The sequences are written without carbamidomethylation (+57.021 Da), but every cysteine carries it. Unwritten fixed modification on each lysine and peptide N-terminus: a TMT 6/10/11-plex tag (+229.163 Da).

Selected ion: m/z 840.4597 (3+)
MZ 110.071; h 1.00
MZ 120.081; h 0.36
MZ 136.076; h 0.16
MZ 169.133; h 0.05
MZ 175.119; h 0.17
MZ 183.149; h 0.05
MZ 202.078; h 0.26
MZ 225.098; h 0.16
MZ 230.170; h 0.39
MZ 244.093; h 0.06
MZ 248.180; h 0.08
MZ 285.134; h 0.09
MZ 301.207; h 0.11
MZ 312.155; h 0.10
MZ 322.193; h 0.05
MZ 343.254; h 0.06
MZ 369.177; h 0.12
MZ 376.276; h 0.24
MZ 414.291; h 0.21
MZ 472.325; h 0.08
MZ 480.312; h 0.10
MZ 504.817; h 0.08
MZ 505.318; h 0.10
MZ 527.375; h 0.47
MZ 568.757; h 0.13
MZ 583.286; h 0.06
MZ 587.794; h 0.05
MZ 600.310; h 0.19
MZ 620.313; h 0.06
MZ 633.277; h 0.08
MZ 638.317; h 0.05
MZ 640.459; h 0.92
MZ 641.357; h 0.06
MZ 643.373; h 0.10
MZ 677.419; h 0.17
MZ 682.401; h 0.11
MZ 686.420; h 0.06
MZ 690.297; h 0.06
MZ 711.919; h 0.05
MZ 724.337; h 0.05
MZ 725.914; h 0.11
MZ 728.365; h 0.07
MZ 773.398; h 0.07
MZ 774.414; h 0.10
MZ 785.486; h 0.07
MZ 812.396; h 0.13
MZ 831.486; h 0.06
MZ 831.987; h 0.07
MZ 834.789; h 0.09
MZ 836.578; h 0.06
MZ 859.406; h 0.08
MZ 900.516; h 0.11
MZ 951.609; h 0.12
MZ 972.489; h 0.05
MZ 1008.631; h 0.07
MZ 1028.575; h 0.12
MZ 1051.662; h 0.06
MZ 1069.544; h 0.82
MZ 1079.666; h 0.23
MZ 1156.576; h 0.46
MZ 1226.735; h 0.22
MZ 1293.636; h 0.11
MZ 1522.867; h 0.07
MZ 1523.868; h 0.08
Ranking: {"ALLLPVN[Deamidated]GAFHSPLMQPAQER": "99%"}
Modifications: deamidation on N7 | Molecular formula: C111[13C]4H184N29[15N]O31S | Theoretical neutral mass: 2518.3569 Da | Precursor mass error: +0.1 ppm | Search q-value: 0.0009 | Precursor neutral mass: 2518.357 Da
Marked peaks: [(110.071, "imm H"), (120.081, "imm F"), (175.119, "y1"), (225.098, "int HS"), (230.170, "cleaved tag"), (244.093, "int N[Deamidated]GA"), (285.134, "int FH"), (301.207, "b1"), (312.155, "int PVN[Deamidated]"), (369.177, "int PVN[Deamidated]G"), (414.291, "b2"), (527.375, "b3"), (583.286, "y5-NH3"), (600.310, "y5"), (638.317, "y11-H2O²⁺"), (640.459, "b4"), (682.401, "b11²⁺"), (725.914, "b12²⁺"), (728.365, "y6"), (834.789, "p-NH3³⁺"), (836.578, "b6"), (859.406, "y7"), (951.609, "b7"), (972.489, "y8"), (1008.631, "b8"), (1069.544, "y9"), (1079.666, "b9"), (1156.576, "y10"), (1226.735, "b10"), (1293.636, "y11")]

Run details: Sample origin: Chryseobacterium sp. P567. Conditions of this sample: strain: WX1; material: cells; time: 24 h; medium: doxycycline degradation medium. Proteolysis was carried out with trypsin. The mass spectrometer used was Orbitrap Exploris 480, with HCD as the fragmentation method.